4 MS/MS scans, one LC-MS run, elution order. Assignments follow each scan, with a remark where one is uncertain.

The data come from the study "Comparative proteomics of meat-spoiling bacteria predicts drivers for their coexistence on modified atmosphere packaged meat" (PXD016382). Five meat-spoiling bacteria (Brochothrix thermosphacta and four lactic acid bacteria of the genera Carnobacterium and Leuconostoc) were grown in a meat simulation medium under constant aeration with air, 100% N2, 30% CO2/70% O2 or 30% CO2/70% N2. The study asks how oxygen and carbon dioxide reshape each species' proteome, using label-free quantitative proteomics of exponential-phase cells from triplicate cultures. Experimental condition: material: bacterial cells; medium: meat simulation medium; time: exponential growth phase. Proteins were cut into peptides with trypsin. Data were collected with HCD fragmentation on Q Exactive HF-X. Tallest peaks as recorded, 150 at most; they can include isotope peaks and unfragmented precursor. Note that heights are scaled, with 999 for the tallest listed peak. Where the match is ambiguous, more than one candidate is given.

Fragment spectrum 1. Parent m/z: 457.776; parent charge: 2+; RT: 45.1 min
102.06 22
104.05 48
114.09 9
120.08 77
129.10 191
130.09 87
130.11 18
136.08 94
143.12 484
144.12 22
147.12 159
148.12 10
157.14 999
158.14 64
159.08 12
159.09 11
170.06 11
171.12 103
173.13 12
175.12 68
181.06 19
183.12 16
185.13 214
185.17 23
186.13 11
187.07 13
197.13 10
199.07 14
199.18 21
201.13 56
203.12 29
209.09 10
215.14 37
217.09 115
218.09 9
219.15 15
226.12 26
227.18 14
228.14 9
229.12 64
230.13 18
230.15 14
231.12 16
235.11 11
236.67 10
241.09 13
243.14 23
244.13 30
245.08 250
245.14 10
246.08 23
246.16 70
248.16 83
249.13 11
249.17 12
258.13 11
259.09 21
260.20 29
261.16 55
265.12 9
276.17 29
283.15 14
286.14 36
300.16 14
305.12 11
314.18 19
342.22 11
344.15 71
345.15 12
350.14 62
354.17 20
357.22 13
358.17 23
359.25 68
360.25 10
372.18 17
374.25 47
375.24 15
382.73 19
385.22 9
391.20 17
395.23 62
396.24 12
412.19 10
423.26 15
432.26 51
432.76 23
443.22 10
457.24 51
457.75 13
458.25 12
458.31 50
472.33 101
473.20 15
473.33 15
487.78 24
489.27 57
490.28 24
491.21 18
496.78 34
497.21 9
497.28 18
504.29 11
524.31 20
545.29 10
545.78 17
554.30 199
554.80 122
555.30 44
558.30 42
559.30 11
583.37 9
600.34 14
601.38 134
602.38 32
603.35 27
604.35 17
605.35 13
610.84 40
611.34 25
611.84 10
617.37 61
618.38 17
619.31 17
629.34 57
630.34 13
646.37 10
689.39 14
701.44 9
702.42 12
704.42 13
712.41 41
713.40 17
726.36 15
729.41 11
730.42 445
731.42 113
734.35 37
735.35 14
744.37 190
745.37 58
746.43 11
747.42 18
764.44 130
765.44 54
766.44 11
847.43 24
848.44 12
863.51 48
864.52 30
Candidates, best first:
1) AIEELLAR (firm)
PTMs: none; Residues the ladder does not order: A1-I2
Assignments:
102.06: imm(E)
157.14: a2
158.14: a2 13C
175.12: y1
185.13: b2
186.13: b2 13C
236.67: y4 2+
246.16: y2
314.18: b3
342.22: y3-NH3
354.17: int. IEE-H2O
359.25: y3
360.25: y3 13C
372.18: int. IEE
443.22: b4
472.33: y4
473.33: y4 13C
583.37: y5-H2O
601.38: y5
602.38: y5 13C
712.41: y6-H2O
730.42: y6
731.42: y6 13C

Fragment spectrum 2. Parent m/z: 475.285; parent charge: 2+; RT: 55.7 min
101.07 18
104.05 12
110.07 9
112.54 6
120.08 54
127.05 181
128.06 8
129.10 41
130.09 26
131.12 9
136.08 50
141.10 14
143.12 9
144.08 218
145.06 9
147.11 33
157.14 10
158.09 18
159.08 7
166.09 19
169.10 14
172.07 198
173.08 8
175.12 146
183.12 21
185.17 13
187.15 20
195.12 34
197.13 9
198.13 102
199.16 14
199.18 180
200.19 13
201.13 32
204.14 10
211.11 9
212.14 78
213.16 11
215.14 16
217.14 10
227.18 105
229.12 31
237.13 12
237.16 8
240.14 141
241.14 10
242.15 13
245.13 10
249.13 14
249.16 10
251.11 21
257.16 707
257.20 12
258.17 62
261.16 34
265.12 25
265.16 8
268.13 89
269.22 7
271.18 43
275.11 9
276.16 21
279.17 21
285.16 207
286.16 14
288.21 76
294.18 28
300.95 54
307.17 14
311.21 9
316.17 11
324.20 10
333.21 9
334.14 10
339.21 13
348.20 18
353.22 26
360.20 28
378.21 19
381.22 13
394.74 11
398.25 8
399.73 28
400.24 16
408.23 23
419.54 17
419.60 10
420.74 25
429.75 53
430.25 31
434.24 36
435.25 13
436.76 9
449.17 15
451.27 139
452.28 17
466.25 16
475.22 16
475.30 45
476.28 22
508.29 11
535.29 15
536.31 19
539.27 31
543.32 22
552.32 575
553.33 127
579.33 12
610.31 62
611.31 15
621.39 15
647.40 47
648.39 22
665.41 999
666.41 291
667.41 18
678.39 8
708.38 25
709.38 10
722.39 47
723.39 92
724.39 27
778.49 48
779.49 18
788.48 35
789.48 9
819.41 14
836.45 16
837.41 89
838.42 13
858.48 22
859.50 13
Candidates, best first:
1) (+57.02)-NLLTYLR (good)
PTMs: carbamidomethylation on the N-terminus; Residues the ladder does not order: none
Assignments:
136.08: imm(Y)
144.08: a1
158.09: y1-NH3
172.07: b1
173.08: b1 13C
175.12: y1
187.15: int. LT-CO
199.18: int. LL-CO
200.19: int. LL-CO 13C
215.14: int. LT
227.18: int. LL
237.13: int. TY-CO
257.16: a2
258.17: a2 13C
265.12: int. TY
268.13: b2-NH3
271.18: y2-NH3
285.16: b2
286.16: b2 13C
288.21: y2
324.20: y5-H2O 2+
333.21: y5 2+
360.20: int. LTY-H2O
378.21: int. LTY
381.22: b3-NH3
398.25: b3
434.24: y3-NH3
435.25: y3-NH3 13C
451.27: y3
452.28: y3 13C
535.29: y4-NH3
552.32: y4
553.33: y4 13C
647.40: y5-H2O
665.41: y5
666.41: y5 13C
667.41: y5 13C2
778.49: y6
779.49: y6 13C

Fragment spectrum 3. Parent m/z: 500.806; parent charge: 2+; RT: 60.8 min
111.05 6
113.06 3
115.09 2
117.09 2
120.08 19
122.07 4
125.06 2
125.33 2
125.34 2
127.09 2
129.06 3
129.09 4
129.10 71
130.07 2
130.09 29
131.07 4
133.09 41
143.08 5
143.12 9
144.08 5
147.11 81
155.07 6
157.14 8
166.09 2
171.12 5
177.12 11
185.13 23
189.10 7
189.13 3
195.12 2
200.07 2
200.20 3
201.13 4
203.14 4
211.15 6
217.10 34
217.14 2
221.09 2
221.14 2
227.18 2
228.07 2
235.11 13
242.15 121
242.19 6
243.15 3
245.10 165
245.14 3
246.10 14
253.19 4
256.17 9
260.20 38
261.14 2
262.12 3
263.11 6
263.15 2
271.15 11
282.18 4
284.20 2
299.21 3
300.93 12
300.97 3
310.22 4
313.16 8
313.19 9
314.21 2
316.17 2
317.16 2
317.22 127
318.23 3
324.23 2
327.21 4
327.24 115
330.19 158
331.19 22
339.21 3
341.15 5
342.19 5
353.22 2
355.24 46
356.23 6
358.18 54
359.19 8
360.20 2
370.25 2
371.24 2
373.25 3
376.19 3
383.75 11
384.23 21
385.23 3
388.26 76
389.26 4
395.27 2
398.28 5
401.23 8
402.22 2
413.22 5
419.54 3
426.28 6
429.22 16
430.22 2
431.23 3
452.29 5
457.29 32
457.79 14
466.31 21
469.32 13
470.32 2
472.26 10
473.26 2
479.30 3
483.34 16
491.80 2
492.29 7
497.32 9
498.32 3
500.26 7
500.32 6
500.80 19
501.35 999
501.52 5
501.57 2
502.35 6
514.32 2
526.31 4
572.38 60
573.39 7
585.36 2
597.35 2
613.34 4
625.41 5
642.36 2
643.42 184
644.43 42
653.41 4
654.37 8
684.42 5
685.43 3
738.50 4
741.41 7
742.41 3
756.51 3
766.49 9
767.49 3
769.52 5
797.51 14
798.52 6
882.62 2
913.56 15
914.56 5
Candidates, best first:
1) D(-18.01)FIAALAGLK (good)
PTMs: dehydration on D1; Residues the ladder does not order: A5-L6
Assignments:
115.09: int. AA-CO
120.08: imm(F)
129.10: y1-H2O
130.09: y1-NH3
143.08: int. AA
143.12: int. GL-CO
147.11: y1
157.14: int. IA-CO
171.12: int. GL
185.13: int. IA
217.10: a2
242.15: int. LAG
242.19: y2-H2O
243.15: int. LAG 13C
245.10: b2
246.10: b2 13C
256.17: int. IAA
260.20: y2
299.21: y3-H2O
313.19: int. ALAG
317.22: y3
318.23: y3 13C
327.21: int. AALA
330.19: a3
331.19: a3 13C
355.24: int. LAGL
358.18: b3
359.19: b3 13C
370.25: y8-NH3 2+
371.24: y4-NH3
388.26: y4
389.26: y4 13C
401.23: a4
429.22: b4
430.22: b4 13C
452.29: y9 2+
491.80: precursor-H2O 2+
492.29: precursor-NH3 2+
500.80: precursor 2+
572.38: y6
573.39: y6 13C
613.34: b6
643.42: y7
644.43: y7 13C
741.41: b8
742.41: b8 13C
756.51: y8

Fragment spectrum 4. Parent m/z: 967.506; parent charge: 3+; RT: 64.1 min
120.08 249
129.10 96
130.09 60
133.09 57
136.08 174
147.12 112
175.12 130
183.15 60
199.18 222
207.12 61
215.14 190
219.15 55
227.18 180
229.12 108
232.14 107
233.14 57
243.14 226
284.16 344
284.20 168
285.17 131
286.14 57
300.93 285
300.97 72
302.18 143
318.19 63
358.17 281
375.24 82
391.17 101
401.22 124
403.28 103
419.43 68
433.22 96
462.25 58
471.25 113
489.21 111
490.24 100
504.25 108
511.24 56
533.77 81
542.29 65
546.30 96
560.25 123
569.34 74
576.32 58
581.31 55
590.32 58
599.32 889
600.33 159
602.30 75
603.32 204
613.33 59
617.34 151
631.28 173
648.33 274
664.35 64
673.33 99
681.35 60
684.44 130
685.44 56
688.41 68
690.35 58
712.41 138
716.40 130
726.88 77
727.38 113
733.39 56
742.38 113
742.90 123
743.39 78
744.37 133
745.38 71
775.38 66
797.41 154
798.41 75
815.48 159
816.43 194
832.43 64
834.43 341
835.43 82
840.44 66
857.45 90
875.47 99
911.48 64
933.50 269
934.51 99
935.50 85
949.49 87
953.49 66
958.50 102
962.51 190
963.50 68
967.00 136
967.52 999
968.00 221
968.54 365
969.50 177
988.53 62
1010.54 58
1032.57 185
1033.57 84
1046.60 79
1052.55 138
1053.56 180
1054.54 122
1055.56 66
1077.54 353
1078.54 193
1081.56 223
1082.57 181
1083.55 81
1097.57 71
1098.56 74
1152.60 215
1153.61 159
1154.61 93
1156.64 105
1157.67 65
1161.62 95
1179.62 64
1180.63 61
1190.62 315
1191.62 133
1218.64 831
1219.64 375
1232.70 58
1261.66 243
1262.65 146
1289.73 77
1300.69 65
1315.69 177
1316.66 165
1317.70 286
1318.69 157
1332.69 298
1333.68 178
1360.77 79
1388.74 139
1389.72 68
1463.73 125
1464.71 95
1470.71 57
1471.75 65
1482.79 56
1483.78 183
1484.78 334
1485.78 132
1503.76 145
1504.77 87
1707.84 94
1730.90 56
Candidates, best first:
1) EM(+15.99)VTHLIEPLFSGIYAGNLYQMSLR picked at isotope +2 (tentative)
2) EMVTH(+15.99)LIEPLFSGIYAGNLYQMSLR picked at isotope +2 (speculative)
Assignments for the first candidate:
120.08: imm(F)
136.08: imm(Y)
175.12: y1
375.24: y3
504.25: y8-NH3 2+
533.77: b9 2+
581.31: b10-H2O 2+
590.32: b10 2+
726.88: b13-H2O 2+
727.38: b13-H2O 2+ 13C
797.41: y6
798.41: y6 13C
840.44: b7
1081.56: y9
1082.57: y9 13C
1152.60: y10
1153.61: y10 13C
1154.61: y10 13C2
1161.62: b10-H2O
1179.62: b10
1180.63: b10 13C